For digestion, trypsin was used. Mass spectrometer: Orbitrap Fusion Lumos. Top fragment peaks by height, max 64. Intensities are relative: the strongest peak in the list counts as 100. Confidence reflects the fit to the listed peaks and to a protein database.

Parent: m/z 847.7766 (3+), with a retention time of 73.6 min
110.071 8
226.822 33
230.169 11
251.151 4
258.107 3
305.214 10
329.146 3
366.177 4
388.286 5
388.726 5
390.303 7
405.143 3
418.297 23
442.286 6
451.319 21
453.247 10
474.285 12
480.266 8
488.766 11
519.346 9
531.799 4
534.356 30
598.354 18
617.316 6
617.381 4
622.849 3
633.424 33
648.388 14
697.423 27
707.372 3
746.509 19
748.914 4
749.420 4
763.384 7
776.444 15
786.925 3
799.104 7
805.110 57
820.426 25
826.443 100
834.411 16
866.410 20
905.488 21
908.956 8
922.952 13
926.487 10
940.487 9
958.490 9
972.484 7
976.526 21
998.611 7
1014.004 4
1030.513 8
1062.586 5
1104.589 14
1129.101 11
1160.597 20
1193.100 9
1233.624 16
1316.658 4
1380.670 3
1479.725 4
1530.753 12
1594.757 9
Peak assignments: y1 +K(tmtpro) (451.32) | y2 +M(ox) (598.35) | y3 +V (697.42) | y5^2+ +HL (474.29) | y6 +D (1062.59) | y6^2+ (531.80) | b1 +(tmtpro)-I (418.30) | b2 +T (519.35) | b3 +E (648.39) | b4 +Q (776.44) | b5 +E (905.49) | b6 +A (976.53) | b7 +Q (1104.59) | b8 +E (1233.62) | b9 +M(ox) (1380.67) | b10 +V (1479.73) | b11 +D (1594.76) | b12^2+ +H (866.41) | b13^2+ +L (922.95) | b14^2+ +V (972.48) | y2-CH4SO (534.36) | y3-CH4SO (633.42) | y4-CH4SO (746.51) | y5-CH4SO^2+ (442.29) | b9-CH4SO (1316.66) | b11-CH4SO (1530.75) | a1 (390.30) | p-CH4SO^3+ (826.44) | int(QEA) (329.15) | int(DHL) (366.18) | int(QEM(ox)) (405.14) | Imm-H (110.07) | cleaved tag (305.21)
Interpretation: (tmtpro)-ITEQEAQEM(ox)VDHLVM(ox)K(tmtpro)
Conf.: confident
Modified residues: a TMTpro tag on the N-terminus, oxidation on M9, oxidation on M15 and a TMTpro tag on K16; Calculated monoisotopic mass: 2540.3112 Da; Bonds covered: 15 of 15; Precursor neutral mass: 2540.308 Da; Order not fixed by the main ion series: none